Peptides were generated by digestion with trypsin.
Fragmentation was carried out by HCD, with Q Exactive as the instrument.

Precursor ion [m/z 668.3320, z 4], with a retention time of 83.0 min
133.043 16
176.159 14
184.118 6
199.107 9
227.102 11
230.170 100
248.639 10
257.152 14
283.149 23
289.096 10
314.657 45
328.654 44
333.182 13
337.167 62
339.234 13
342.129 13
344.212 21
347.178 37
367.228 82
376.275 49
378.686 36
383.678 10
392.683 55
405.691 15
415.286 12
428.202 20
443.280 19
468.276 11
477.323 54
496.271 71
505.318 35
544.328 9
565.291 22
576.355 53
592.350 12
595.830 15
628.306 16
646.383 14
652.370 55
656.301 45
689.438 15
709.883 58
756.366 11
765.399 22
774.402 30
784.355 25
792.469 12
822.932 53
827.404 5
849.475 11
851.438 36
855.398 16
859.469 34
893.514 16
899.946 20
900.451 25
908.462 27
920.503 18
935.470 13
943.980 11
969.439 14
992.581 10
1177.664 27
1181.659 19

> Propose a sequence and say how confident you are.
(+229.16)-HEC(+57.02)QANGPEDLNRAC(+57.02)IAEK(+229.16), confident, 99%

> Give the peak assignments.
immonium C(cam) (133.043); b1 2+ (184.118); internal PE-CO (199.107); internal PE (227.102); intact tag (230.170); b2 2+ (248.639); internal C(+57.02)Q (289.096); b3 2+ (328.654); a1 (339.234); internal PED (342.129); b1 (367.228); y1 (376.275); b4-H2O 2+ (383.678); b4 2+ (392.683); b5 2+ (428.202); a2 (468.276); b2 (496.271); y2 (505.318); y3 (576.355); y8 2+ (595.830); a3 (628.306); y9 2+ (652.370); b3 (656.301); y4 (689.438); y10 2+ (709.883); a4 (756.366); y11-H2O 2+ (765.399); y11 2+ (774.402); b4 (784.355); y12 2+ (822.932); a5 (827.404); y5 (849.475); y13 2+ (851.438); b5 (855.398); y14-NH3 2+ (899.946); y14-NH3 2+ M+1 (900.451); y14 2+ (908.462); y6 (920.503); y15-NH3 2+ (935.470); y15 2+ (943.980); b6 (969.439)

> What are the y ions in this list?
y1, y2, y3, y4, y5, y6, y8, y9, y10, y11, y12, y13, y14 and y15.

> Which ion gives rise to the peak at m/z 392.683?
m/z 392.683 is labelled b4 2+, which refers to the first 4 residues (HECQ), charge 2+.